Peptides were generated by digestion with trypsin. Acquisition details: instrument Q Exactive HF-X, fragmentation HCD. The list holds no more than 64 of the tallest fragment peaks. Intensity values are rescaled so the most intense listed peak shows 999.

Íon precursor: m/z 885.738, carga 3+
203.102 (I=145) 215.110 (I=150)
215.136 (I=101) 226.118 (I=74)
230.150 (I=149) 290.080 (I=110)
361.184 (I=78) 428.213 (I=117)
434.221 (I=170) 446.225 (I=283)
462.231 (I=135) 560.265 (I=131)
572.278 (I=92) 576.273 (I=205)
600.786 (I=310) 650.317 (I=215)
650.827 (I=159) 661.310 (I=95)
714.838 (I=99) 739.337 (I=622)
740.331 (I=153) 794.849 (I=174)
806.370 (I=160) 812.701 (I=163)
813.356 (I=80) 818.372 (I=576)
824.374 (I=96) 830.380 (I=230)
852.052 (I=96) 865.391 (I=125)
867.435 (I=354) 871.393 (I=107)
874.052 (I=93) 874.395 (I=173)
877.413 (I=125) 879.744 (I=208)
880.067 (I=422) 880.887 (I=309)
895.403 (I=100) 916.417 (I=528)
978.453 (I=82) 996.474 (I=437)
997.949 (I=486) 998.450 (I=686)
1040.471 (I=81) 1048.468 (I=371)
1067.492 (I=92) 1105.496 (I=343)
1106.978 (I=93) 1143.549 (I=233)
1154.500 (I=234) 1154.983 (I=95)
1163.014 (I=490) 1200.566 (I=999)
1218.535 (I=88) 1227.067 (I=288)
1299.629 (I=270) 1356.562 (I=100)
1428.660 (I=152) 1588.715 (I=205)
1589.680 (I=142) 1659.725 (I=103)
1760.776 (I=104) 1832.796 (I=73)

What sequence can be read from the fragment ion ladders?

At charge 3+, a precursor m/z of 885.738 gives a neutral mass of 2654.192 Da.

The y ladder begins at 19.018 (water plus a proton) and is read from the C-terminus:
y? 361.184: +342.166 = a gap that may be R + W (this step gives no order)
y? 462.231: +101.047 = T
y? 576.273: +114.042 = N
y? 739.337: +163.064 = Y
y? 867.435: +128.098 = K
y? 1143.549: +276.114 = a gap that may be E + F (this step gives no order)
y? 1200.566: +57.017 = G
y? 1299.629: +99.063 = V
y? 1428.660: +129.031 = E
y? 1760.776: +332.116 = a gap of unknown composition
End of the y ladder to MH+: 894.42 = a gap of unknown composition

b-ion ladder, read starting at the N-terminus, from a single proton (1.007):
b2 203.102: +202.095 = a gap that may be A + M, or T + T (this step gives no order)
b4 446.225: +243.123 = a gap that may be D + K, or R + S (this step gives no order)
b5 560.265: +114.040 = N
b6 661.310: +101.045 = T
b7 824.374: +163.064 = Y
b8 895.403: +71.029 = A
b10 1067.492: +172.089 = a gap that may be A + T (this step gives no order)
b12 1356.562: +289.070 = a gap that may be C(+57.02) + E (this step gives no order)
b? 1659.725: +303.163 = a gap that may be F + R (this step gives no order)

b 1067.492 plus y 1428.660 differs from the neutral mass plus two protons by 160.05 = C(+57.02)
b 1659.725 plus y 1143.549 differs from the neutral mass plus two protons by 147.07 = F
b 1659.725 plus y 867.435 differs from the neutral mass plus two protons by 129.05 = E

Putting the steps together: [gap 202.095][gap 243.123]NTYA[gap 172.089]C[Carbamidomethyl]EVGFEKYNT[gap 342.166]. This is not a full sequence.

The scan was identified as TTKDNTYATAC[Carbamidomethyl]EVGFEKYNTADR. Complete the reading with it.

TT weighs 202.095, for the gap of 202.095.
KD weighs 243.122, for the gap of 243.123.
TA weighs 172.085, for the gap of 172.089.
ADR weighs 342.165, for the gap of 342.166.
Whole peptide: calculated 2654.192 Da, measured 2654.192.

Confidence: 0.99
Interpreted peaks: 203.102 = b(2); 230.150 = internal TK; 290.080 = internal C[Carbamidomethyl]E; 361.184 = y(3); 428.213 = b(4)-H2O; 434.221 = y(7) 2+; 446.225 = b(4); 462.231 = y(4); 560.265 = b(5); 572.278 = y(9) 2+; 576.273 = y(5); 600.786 = y(10) 2+; 650.317 = y(11) 2+; 661.310 = b(6); 714.838 = y(12) 2+; 739.337 = y(6); 794.849 = y(13) 2+; 806.370 = b(7)-H2O; 818.372 = y(21) 3+; 824.374 = b(7); 830.380 = b(15) 2+; 852.052 = y(22) 3+; 867.435 = y(7); 877.413 = b(8)-H2O; 879.744 = precursor-H2O 3+; 880.067 = precursor-NH3 3+; 880.887 = y(15) 2+; 895.403 = b(8); 916.417 = y(16) 2+; 978.453 = b(9)-H2O; 996.474 = b(9); 997.949 = y(17) 2+; 998.450 = y(17) 2+ isotope; 1040.471 = b(18) 2+; 1048.468 = y(18) 2+; 1067.492 = b(10); 1105.496 = y(19) 2+; 1143.549 = y(9); 1154.500 = y(20)-NH3 2+; 1163.014 = y(20) 2+; 1200.566 = y(10); 1218.535 = y(21)-NH3 2+; 1227.067 = y(21) 2+; 1299.629 = y(11); 1356.562 = b(12); 1428.660 = y(12); 1588.715 = y(13); 1659.725 = b(15); 1760.776 = y(15)